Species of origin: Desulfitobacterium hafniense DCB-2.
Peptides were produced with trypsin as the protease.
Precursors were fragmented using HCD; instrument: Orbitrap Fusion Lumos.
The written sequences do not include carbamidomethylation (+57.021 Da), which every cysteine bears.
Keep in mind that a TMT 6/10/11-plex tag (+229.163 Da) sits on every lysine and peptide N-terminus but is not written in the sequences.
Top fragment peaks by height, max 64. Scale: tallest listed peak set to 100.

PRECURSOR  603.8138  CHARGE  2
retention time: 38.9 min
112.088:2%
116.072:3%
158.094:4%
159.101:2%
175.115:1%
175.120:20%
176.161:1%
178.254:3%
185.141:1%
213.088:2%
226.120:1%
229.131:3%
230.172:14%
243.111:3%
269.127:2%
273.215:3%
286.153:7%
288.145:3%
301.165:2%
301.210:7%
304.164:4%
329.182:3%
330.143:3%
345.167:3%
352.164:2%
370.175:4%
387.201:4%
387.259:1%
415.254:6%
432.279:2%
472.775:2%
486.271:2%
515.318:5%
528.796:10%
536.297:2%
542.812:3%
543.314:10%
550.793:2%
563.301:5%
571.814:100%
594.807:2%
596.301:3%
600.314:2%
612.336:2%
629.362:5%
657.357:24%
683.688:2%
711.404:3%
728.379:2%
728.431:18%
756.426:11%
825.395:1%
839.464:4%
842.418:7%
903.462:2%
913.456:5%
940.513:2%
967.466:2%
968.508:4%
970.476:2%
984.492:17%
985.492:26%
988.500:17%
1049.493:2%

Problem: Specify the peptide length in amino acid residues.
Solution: Number of residues: 8.

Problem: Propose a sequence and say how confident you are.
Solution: ANQNVM[Oxidation]ER
Confidence: 99%

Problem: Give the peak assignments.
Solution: 175.12 (y1) | 304.16 (y2) | 301.21 (b1) | 415.25 (b2) | 543.31 (b3) | 657.36 (b4) | 756.43 (b5) | 903.46 (b6) | 158.09 (y1-NH3) | 286.15 (y2-H2O) | 387.20 (y3-CH4SO) | 486.27 (y4-CH4SO) | 600.31 (y5-CH4SO) | 728.38 (y6-CH4SO) | 842.42 (y7-CH4SO) | 839.46 (b6-CH4SO) | 968.51 (b7-CH4SO) | 273.22 (a1) | 387.26 (a2) | 515.32 (a3) | 629.36 (a4) | 728.43 (a5) | 571.81 (precursor-CH4SO^2+) | 594.81 (precursor-H2O^2+) | 112.09 (imm. R-NH3) | 230.17 (intact tag)

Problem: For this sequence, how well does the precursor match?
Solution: Computed m/z 603.8086, giving +8.7 ppm error.

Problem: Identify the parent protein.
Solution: Large ribosomal subunit assembly factor BipA (bipA, B8FWE0), residues 35 to 42.

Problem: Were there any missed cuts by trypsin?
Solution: No missed sites.